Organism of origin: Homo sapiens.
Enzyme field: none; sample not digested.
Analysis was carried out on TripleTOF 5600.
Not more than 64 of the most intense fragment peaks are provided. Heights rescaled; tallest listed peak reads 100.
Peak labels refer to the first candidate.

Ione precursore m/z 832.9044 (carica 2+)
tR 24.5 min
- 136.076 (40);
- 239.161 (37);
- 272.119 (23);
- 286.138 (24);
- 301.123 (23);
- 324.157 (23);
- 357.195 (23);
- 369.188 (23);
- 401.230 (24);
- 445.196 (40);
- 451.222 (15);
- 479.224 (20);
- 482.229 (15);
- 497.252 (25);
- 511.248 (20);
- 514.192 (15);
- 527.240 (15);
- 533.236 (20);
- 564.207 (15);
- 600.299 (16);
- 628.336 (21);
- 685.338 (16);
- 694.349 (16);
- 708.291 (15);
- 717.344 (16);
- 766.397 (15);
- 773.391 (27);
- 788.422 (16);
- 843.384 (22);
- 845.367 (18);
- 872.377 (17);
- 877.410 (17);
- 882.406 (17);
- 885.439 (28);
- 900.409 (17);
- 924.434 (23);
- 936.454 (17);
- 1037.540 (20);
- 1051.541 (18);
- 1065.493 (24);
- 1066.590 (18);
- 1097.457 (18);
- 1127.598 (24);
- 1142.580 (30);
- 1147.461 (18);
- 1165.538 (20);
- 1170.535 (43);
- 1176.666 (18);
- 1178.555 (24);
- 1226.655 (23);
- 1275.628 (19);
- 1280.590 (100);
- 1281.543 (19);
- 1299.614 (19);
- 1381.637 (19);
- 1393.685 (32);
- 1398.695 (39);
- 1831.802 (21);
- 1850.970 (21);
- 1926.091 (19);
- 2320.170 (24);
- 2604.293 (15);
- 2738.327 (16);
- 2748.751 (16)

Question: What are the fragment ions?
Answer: {"b_3": 272.119, "internal-GDI": 286.138, "b_5-17": 482.229, "b_10-18(2+)": 511.248, "b_6": 600.299, "b_8": 885.439, "y_8": 936.454, "y_9": 1065.493, "b_11": 1170.535, "y_11": 1280.590, "b_13-17": 1381.637, "y_12": 1393.685, "b_13": 1398.695}

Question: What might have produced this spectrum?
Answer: VGDINTERPGMLDFT (0.99)

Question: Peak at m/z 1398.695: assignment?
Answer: m/z 1398.695 is identified as b_13, representing the first 13 residues (VGDINTERPGMLD), charge 1+.